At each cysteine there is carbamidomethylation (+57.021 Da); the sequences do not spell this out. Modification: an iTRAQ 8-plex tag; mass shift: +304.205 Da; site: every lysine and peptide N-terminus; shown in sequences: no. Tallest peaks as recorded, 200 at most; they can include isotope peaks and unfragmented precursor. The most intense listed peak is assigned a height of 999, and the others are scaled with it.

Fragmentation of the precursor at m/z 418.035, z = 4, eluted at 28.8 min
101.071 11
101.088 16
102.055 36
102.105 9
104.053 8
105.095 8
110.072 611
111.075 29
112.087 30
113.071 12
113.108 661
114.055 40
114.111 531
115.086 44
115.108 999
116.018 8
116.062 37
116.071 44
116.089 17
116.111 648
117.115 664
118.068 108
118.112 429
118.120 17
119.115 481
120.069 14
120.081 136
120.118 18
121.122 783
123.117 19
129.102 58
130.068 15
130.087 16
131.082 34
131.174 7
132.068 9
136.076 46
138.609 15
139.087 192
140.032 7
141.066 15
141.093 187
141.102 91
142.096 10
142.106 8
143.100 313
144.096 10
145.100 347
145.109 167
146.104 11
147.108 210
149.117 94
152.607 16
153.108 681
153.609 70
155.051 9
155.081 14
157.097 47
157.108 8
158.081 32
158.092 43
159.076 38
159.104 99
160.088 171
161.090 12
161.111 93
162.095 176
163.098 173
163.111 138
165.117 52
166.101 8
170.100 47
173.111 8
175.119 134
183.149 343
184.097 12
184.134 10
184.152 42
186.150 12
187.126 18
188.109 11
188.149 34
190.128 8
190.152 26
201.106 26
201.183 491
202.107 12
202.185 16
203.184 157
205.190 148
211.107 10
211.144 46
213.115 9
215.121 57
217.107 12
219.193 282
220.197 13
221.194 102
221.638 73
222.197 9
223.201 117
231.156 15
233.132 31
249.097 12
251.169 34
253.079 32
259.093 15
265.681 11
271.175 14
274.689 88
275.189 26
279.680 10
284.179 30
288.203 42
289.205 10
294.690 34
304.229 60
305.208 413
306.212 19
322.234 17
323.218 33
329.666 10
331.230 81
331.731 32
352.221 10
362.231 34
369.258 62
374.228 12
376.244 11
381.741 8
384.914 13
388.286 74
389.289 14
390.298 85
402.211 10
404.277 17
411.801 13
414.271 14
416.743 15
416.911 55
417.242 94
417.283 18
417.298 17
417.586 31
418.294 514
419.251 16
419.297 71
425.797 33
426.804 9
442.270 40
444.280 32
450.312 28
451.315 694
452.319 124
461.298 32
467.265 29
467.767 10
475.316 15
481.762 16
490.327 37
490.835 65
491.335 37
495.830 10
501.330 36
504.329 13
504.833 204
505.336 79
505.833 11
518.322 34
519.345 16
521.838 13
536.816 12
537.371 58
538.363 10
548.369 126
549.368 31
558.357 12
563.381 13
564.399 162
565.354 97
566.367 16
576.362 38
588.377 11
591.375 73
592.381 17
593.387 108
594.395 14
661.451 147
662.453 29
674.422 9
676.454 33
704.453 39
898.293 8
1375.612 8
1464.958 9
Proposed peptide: ITGKPIK (prob. 0.90)
Monoisotopic mass: 1668.1066 Da; Intensity explained: 43%; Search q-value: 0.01; Observed mass: 1668.111 Da; Order not shown by the fragments: I1-T2
Peak annotations: reporter 113.108 | reporter 114.111 | reporter 115.108 | reporter 116.111 | reporter 117.115 | reporter 118.112 | reporter 118.120 | reporter 119.115 | reporter 120.118 | reporter 121.122 | cleaved tag 305.208 | cleaved tag 13C 306.212 | y3++ 331.230 | y3++ 13C 331.731 | a1 390.298 | y1 451.315 | y1 13C 452.319 | b4-H2O++ 495.830 | b2-H2O 501.330 | b4++ 504.833 | b4++ 13C 505.336 | b4++ 13C2 505.833 | b2 519.345 | a3 548.369 | a3 13C 549.368 | b3-H2O 558.357 | y2 564.399 | b3 576.362 | y3 661.451 | y3 13C 662.453

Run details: The sample under study is from Homo sapiens. Recorded for this sample: material: uterosacral ligament connective tissue. Digested with trypsin. The instrument was Q Exactive.